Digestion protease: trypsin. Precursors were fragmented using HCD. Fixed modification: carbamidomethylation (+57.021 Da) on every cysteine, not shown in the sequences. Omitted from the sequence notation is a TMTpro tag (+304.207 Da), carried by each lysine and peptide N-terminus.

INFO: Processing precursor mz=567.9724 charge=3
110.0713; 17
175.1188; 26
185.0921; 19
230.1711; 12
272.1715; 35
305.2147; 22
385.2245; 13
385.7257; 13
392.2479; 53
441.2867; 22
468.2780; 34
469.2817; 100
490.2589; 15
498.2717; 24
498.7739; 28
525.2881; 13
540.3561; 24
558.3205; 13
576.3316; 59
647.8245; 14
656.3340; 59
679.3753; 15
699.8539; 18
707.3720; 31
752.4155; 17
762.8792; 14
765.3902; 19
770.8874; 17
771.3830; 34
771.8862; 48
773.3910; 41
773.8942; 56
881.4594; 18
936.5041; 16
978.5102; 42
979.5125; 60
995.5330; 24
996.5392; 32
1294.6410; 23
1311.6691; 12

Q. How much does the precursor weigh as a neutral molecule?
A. 1700.895 Da, where the mass equals 3 times (m/z − 1.00728).

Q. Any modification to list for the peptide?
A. No, there is none to report.

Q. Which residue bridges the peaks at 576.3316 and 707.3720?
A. Observed difference: 131.0404. Matching residue: methionine (M). Residue mass: 131.0405.

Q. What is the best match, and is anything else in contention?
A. SPSMPENLNRPR (confident, 99%)

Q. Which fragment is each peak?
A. y1 175.1188 | y2 272.1715 | tag ion 305.2147 | y6²⁺ 385.2245 | b1 392.2479 | y8²⁺ 498.2717 | y8²⁺ iso1 498.7739 | y4-NH3 525.2881 | b3-H2O 558.3205 | b3 576.3316 | a4 679.3753 | b4 707.3720 | y6-NH3 752.4155 | y7-NH3 881.4594 | y8-NH3 978.5102 | y8 995.5330

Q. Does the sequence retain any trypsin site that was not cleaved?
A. Zero.

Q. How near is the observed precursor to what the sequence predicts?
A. Taking 567.9724 as the calculated m/z, the error equals +0.1 ppm.

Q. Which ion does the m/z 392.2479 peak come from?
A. m/z 392.2479 is assigned as b1, that is, the first residue (S), charge 1+.

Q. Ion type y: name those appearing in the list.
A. y1, y2, y6 and y8.